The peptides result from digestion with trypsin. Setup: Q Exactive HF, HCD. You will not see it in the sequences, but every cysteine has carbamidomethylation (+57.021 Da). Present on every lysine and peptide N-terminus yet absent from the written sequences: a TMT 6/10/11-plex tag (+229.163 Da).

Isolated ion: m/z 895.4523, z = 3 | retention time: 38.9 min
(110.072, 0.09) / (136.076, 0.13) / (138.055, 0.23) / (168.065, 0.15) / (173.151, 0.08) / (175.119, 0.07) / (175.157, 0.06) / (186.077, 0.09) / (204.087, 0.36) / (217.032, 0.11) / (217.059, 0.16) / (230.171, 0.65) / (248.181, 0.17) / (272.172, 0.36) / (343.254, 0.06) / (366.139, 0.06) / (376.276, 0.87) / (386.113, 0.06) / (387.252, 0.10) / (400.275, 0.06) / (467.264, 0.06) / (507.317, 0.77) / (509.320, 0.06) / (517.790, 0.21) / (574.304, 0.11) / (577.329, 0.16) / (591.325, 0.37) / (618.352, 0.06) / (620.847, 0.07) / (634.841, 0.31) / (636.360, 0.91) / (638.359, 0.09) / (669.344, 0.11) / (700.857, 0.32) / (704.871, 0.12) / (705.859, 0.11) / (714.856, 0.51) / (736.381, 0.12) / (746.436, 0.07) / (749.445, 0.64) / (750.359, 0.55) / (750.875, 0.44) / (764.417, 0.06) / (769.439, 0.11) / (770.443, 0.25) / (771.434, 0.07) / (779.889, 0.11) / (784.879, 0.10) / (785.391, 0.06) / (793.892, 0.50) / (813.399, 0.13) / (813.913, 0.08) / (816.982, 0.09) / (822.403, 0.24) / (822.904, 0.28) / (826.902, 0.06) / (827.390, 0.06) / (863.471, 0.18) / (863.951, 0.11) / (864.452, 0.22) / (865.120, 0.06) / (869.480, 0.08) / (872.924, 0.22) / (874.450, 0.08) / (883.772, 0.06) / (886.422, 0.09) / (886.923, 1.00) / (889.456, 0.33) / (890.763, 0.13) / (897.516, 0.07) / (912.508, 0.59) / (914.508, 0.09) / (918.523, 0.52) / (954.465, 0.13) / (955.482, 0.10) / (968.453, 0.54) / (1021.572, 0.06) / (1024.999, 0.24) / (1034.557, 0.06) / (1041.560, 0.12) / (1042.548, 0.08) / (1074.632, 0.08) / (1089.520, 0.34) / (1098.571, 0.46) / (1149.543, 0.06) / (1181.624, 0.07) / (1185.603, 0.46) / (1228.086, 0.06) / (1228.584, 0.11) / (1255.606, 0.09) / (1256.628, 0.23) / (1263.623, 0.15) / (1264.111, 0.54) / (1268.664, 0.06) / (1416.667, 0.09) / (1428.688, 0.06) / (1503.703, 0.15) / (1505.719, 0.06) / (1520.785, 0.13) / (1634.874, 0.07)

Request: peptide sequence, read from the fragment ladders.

In neutral form, the 3+ precursor at m/z 895.4523 has a mass of 2683.335 Da.

y series from the C-terminal end, starting value H2O + H+ (19.018):
y1 376.276: +357.258 = K(+229.16)
y2 507.317: +131.041 = M
y3 636.360: +129.043 = E
y4 749.445: +113.085 = L/I
y5 912.508: +163.063 = Y
y6 1041.560: +129.052 = E
y7 1098.571: +57.011 = G
y8 1185.603: +87.032 = S
y9 1256.628: +71.025 = A
y10 1416.667: +160.039 = C(+57.02)
y11 1503.703: +87.036 = S
The whole peptide (MH+) lies 1180.64 above the last y ion, matching an open gap

The b series goes from the N-terminus, and its starting value is a proton (1.007):
b? 1034.557: +1033.550 = an open gap
b? 1181.624: +147.067 = F
b? 1268.664: +87.040 = S
b? 1428.688: +160.024 = C(+57.02)

These steps get as far as <1033.550>FSCASGEYLEMK, leaving the gaps open. Read L as L or I.

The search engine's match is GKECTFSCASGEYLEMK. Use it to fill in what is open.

[+229.1629]-GK[+229.1629]EC[+57.0215]T accounts for the 1033.550 gap (calc. 1033.563).
The peptide's calculated mass is 2683.326 Da.

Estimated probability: 99%
Fragment matches:
136.076 → Imm-Y
230.171 → tag ion
376.276 → y1
387.252 → b3++
467.264 → b4++
507.317 → y2
517.790 → b5++
591.325 → b6++
618.352 → y3-H2O
634.841 → b7++
636.360 → y3
705.859 → b8-H2O++
714.856 → b8++
749.445 → y4
784.879 → b10-H2O++
793.892 → b10++
813.399 → b11-H2O++
822.403 → b11++
822.904 → b11++ iso1
886.923 → b12++
889.456 → parent-H2O+++
912.508 → y5
968.453 → b13++
1024.999 → b14++
1034.557 → b5
1041.560 → y6
1089.520 → b15++
1098.571 → y7
1181.624 → b6
1185.603 → y8
1256.628 → y9
1268.664 → b7
1416.667 → y10
1428.688 → b8
1503.703 → y11